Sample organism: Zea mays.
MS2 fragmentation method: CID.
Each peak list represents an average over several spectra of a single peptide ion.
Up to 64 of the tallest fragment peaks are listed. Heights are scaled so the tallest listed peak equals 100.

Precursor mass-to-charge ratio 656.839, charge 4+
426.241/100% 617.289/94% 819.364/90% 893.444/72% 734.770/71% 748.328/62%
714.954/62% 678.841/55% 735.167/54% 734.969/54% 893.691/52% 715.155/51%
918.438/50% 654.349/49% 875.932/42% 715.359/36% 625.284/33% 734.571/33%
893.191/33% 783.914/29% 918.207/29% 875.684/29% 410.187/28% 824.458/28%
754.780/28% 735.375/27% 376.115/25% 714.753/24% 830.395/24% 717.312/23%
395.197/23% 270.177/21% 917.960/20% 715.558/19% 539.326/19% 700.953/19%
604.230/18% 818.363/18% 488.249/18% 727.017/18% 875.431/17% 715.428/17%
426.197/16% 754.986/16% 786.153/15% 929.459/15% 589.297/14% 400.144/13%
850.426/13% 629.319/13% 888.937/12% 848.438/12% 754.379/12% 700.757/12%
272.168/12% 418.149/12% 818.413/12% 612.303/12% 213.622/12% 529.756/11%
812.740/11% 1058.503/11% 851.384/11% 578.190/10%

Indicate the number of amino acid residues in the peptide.
24 residues.

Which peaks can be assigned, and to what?
m/z 272.168: y2 +PR
m/z 426.241: y4 +PG
m/z 213.622: y4^2
m/z 539.326: y5 +L
m/z 654.349: y6 +D
m/z 824.458: y8 +GL
m/z 678.841: y13^2
m/z 735.375: y14^2 +L
m/z 783.914: y15^2 +P
m/z 848.438: y16^2 +E
m/z 418.149: b4
m/z 604.230: b5 +W
m/z 717.312: b6 +L
m/z 830.395: b7 +I
m/z 929.459: b8 +V
m/z 1058.503: b9 +E
m/z 400.144: b4-H2O
m/z 875.431: precursor^3

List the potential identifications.
DSSQWLIVEPLPSYGQGLDLPGPR
Probability: 99%

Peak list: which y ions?
y2, y4, y5, y6, y8, y13, y14, y15 and y16.

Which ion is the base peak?
m/z 426.241, ion y4, the last 4 residues (PGPR), charge 1+.

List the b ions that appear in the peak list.
b4, b5, b6, b7, b8 and b9.

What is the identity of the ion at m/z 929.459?
m/z 929.459 represents b8, namely the first 8 residues (DSSQWLIV), charge 1+.